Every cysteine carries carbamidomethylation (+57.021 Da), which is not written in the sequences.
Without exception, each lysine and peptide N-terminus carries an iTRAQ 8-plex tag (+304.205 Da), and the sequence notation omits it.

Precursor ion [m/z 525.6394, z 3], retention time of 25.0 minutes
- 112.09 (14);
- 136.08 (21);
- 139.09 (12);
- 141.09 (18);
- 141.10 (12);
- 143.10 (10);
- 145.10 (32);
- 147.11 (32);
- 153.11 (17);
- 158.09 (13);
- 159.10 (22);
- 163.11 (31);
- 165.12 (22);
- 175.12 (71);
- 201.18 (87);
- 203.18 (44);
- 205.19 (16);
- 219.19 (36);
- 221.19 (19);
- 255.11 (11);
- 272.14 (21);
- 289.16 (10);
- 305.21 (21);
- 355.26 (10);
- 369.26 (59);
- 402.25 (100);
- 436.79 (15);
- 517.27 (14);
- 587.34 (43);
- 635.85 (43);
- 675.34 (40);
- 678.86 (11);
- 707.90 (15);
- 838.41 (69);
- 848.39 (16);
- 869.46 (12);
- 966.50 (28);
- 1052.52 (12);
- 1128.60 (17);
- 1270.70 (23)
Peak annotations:
m/z 175.12: y1 +R
m/z 289.16: y2 +N
m/z 402.25: y3 +L
m/z 517.27: y4 +D
m/z 675.34: y6 +GT
m/z 838.41: y7 +Y
m/z 369.26: b1^2+ +K
m/z 587.34: b5^2+
m/z 158.09: y1-NH3
m/z 272.14: y2-NH3
m/z 112.09: immonium R-NH3
m/z 136.08: immonium Y
Candidate: KYGTDLNR, probability 0.99
Modifications: only the fixed ones | Formula: C55[13C]14H115N19[15N]2O20 | Monoisotopic mass: 1573.9038 Da | Mass error: -4.7 ppm | Matched intensity: 42% | Bond coverage: 6 of 7 | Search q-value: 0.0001 | Stretches of unproven order: G3-T4

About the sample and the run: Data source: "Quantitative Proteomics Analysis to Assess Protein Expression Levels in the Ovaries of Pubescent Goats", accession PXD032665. The sample under study is from Capra hircus. Conditions of this sample: strain: Anhui white goat; material: ovary; itraq mix: prepubertal and pubertal ovaries. The enzyme used for digestion was trypsin. MS used: Q Exactive HF.